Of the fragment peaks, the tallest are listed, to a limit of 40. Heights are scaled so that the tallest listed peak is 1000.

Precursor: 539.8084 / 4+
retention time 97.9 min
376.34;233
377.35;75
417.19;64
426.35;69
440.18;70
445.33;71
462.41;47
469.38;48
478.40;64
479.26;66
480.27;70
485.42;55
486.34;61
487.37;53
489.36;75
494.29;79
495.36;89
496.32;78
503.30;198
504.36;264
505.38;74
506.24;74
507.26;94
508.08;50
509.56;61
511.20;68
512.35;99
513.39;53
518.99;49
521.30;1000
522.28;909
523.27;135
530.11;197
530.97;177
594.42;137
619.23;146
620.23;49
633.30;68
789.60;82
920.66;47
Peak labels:
376.34 → y1
377.35 → y1 isotope
619.23 → y9++ or b3
789.60 → b5
920.66 → b6
Proposed peptide: [+229.1629]-IIYLGMPLFSSDDVK[+229.1629]
How sure: 0.90
Modified residues: a TMT 6/10/11-plex tag on the N-terminus and a TMT 6/10/11-plex tag on K15
Elemental formula: C95[13C]8H164N18[15N]2O27S
Theoretical neutral mass: 2155.2005 Da
Intensity explained: 11%
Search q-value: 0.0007
Protein match: Putative ATP-dependent Clp protease proteolytic subunit-like (clpR, Q9L4P4)
Protein positions: 34-48
Protein's organism: Synechococcus elongatus
Neutral mass: 2155.204 Da
Residues the ladder does not order: I1-G5, P7-V14

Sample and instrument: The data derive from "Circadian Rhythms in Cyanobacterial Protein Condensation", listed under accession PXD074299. Sample: Synechococcus elongatus PCC 7942 = FACHB-805. The study asks how the circadian clock controls glycogen metabolism in the cyanobacterium Synechococcus elongatus PCC 7942, focusing on rhythmic condensation of glycogen synthase GlgA. Cells collected at dawn and dusk were separated into insoluble pellet and soluble supernatant fractions, and their proteomes were compared by TMT-labelled quantitative proteomics. Cleaved with trypsin. Instrument: Orbitrap Fusion Lumos (fragmentation by CID). Fragment masses are of low resolution, good to about 0.5 m/z.